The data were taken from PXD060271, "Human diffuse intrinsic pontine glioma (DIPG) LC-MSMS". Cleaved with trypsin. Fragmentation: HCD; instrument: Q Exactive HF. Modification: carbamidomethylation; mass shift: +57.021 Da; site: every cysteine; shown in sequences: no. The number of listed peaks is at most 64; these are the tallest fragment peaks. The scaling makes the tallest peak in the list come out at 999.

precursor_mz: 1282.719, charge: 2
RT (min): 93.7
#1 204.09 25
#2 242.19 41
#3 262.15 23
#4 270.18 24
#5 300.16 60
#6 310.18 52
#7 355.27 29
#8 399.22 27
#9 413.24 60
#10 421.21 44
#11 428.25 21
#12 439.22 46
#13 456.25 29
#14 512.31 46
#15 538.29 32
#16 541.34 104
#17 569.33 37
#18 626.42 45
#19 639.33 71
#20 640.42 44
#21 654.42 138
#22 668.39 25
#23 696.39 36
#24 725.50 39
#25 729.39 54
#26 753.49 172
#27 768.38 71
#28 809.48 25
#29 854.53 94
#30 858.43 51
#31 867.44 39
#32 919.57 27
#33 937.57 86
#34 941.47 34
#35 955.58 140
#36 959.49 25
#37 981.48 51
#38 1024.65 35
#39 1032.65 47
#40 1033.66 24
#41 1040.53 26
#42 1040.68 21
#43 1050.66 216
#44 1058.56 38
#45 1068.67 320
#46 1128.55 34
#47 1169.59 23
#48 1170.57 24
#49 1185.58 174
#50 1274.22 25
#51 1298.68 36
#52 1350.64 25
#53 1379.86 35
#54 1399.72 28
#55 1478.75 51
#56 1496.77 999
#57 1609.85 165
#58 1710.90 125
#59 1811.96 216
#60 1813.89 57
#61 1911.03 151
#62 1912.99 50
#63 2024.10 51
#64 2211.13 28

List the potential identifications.
LKLGEIVTTIPTIGFNVETVEYK
ID confidence: 99%

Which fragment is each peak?
* 310.18 = y2 +YK
* 439.22 = y3 +E
* 538.29 = y4 +V
* 639.33 = y5 +T
* 768.38 = y6 +E
* 981.48 = y8 +NV
* 1128.55 = y9 +F
* 1185.58 = y10 +G
* 1399.72 = y12 +TI
* 1496.77 = y13 +P
* 1609.85 = y14 +I
* 1710.90 = y15 +T
* 1811.96 = y16 +T
* 1911.03 = y17 +V
* 2024.10 = y18 +I
* 242.19 = b2 +LK
* 355.27 = b3 +L
* 541.34 = b5 +GE
* 654.42 = b6 +I
* 753.49 = b7 +V
* 854.53 = b8 +T
* 955.58 = b9 +T
* 1068.67 = b10 +I
* 1379.86 = b13 +PTI
* 421.21 = y3-H2O
* 1478.75 = y13-H2O
* 937.57 = b9-H2O
* 1050.66 = b10-H2O
* 626.42 = a6
* 725.50 = a7
* 300.16 = internal-LGE
* 399.22 = internal-GEIV
* 413.24 = internal-LGEI
* 428.25 = internal-KLGE